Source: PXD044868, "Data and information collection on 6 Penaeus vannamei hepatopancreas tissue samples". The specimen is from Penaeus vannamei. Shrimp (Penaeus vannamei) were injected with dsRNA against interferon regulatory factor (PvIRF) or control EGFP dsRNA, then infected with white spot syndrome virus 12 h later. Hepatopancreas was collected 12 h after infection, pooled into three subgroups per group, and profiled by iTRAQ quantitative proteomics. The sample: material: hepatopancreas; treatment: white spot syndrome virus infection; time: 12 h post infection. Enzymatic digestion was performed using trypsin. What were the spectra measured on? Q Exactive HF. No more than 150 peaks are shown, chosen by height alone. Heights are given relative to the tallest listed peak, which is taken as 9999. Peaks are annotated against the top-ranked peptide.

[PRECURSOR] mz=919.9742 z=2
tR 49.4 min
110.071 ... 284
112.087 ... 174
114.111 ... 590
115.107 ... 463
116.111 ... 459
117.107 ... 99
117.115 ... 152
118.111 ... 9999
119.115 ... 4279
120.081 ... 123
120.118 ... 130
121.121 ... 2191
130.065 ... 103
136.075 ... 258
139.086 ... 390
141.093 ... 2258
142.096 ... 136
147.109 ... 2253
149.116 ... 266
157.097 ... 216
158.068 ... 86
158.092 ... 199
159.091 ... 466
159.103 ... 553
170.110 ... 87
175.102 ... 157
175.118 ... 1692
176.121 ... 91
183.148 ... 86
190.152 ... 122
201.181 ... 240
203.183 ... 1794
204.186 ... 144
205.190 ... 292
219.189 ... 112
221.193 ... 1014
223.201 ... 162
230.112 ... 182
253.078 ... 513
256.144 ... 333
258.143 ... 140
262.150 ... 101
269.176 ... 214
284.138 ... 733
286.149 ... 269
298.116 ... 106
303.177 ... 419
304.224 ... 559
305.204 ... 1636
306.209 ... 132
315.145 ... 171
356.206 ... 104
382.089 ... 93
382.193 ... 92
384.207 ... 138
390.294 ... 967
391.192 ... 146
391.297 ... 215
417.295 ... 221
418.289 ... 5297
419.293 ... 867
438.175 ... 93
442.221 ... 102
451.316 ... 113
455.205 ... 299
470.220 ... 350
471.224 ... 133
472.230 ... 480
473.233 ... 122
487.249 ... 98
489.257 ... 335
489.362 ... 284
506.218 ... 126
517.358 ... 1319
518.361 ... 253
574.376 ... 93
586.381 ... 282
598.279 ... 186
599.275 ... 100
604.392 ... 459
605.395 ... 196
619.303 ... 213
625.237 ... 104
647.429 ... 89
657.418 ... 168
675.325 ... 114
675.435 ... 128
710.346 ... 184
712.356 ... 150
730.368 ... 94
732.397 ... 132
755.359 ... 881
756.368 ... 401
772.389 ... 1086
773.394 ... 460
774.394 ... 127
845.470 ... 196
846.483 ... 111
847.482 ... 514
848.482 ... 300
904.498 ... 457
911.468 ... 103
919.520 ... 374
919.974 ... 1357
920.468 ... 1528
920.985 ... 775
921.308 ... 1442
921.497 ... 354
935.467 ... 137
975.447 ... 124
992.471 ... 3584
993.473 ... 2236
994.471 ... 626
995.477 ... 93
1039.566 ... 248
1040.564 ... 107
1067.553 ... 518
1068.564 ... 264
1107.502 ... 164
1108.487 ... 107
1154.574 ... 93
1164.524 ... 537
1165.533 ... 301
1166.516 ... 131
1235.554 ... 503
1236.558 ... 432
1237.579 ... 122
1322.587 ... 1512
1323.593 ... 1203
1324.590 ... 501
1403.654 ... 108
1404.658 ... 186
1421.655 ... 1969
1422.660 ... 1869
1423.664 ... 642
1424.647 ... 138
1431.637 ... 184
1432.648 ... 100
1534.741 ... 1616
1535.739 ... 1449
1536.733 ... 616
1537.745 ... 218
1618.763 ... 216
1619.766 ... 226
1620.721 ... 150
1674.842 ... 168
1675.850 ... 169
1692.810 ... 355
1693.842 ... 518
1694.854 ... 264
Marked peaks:
y1 +R 175.118
y2 +Q 303.177
y3 +W 489.257
y4 +W 675.325
y5 +P 772.389
y6 +Y 935.467
y7 +G 992.471
y8 +D 1107.502
y9 +G 1164.524
y10 +A 1235.554
y11 +S 1322.587
y12 +V 1421.655
b1 +[iTRAQ8plex]-I 418.289
b2 +V 517.358
b3 +S 604.392
b4 +A 675.435
b6 +GD 847.482
b7 +G 904.498
b8 +Y 1067.553
y1-NH3 158.092
y2-NH3 286.149
y3-NH3 472.230
y5-NH3 755.359
y7-NH3 975.447
y12-H2O 1403.654
y12-NH3 1404.658
b3-H2O 586.381
b4-H2O 657.418
a1 390.294
a2 489.362
a8 1039.566
prec-NH3++ 911.468
prec++ 919.974
int PW-CO 256.144
int VSA 258.143
int PW 284.138
int WQ 315.145
int PWW 470.220
int PWWQ 598.279
R-NH3 immonium 112.087
Y immonium 136.075
W immonium 159.091
tag reporter 114.111
tag reporter 115.107
tag reporter 116.111
tag reporter 117.107
tag reporter 117.115
tag reporter 118.111
tag reporter 119.115
tag reporter 120.118
tag reporter 121.121
y1 isotope 176.121
a1 isotope 391.297
b1 isotope 419.293
int PWW isotope 471.224
y3-NH3 isotope 473.233
b2 isotope 518.361
b3 isotope 605.395
y5-NH3 isotope 756.368
y5 isotope 773.394
y5 2nd isotope 774.394
b6 isotope 848.482
prec++ isotope 920.468
y7 isotope 993.473
y7 2nd isotope 994.471
y7 3rd isotope 995.477
a8 isotope 1040.564
b8 isotope 1068.564
y9 isotope 1165.533
y10 isotope 1236.558
y11 isotope 1323.593
y11 2nd isotope 1324.590
y12 isotope 1422.660
y12 2nd isotope 1423.664
Sequence: [iTRAQ8plex]-IVSAGDGYPWWQR (99%)
PTMs: an iTRAQ 8-plex tag on the N-terminus | Theoretical neutral mass: 1837.9418 Da | Matched intensity: 69% | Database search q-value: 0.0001 | Neutral mass: 1837.934 Da | Order not fixed by the main ion series: none